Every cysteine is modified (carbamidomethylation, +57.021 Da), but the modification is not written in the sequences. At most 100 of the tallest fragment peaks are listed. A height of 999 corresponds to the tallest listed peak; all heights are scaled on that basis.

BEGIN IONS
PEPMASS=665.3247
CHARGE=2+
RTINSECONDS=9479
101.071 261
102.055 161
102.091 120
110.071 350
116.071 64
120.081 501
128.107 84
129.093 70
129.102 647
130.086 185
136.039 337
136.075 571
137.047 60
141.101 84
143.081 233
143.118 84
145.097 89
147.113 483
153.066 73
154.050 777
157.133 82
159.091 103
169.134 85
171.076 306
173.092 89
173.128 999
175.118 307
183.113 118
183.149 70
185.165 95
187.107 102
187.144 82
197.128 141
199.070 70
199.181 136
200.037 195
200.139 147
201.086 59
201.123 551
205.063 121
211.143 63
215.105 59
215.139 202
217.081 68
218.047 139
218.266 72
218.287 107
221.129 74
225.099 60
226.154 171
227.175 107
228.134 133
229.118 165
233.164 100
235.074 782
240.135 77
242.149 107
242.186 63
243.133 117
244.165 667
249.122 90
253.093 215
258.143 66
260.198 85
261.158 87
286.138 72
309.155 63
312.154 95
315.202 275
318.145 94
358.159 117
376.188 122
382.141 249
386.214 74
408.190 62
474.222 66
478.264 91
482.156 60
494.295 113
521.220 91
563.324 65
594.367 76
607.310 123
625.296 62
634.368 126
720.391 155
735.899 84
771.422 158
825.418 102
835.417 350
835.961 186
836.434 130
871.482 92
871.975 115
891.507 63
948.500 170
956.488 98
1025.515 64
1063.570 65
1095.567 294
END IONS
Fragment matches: 147.11 [y1]; 244.17 [y2]; 315.20 [y3]; 478.26 [y4]; 607.31 [y5]; 720.39 [y6]; 835.42 [y7]; 948.50 [y8]; 1095.57 [y9]; 235.07 [b2]; 382.14 [b3]; 129.10 [y1-H2O]; 130.09 [y1-NH3]; 226.15 [y2-H2O]; 171.08 [b2-CH4SO]; 318.15 [b3-CH4SO]; 358.16 [DIE internal]; 376.19 [FLD internal]; 521.22 [DIEY internal]; 102.06 [immonium E]; 120.08 [immonium F]; 136.08 [immonium Y]
Hits:
#1 SM(ox)FLDIEYAPK 99%
Modifications: oxidation on M2
Precursor mass error: +2.0 ppm
Bonds covered: 9 of 10
Measured neutral mass: 1328.635 Da
Order not fixed by the main ion series: S1-M2

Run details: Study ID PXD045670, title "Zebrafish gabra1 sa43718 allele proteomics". The sample analysed here came from Danio rerio. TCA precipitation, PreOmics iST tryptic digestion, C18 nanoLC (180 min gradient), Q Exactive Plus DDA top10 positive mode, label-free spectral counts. Experimental condition: material: whole brain homogenate. Digest: trypsin.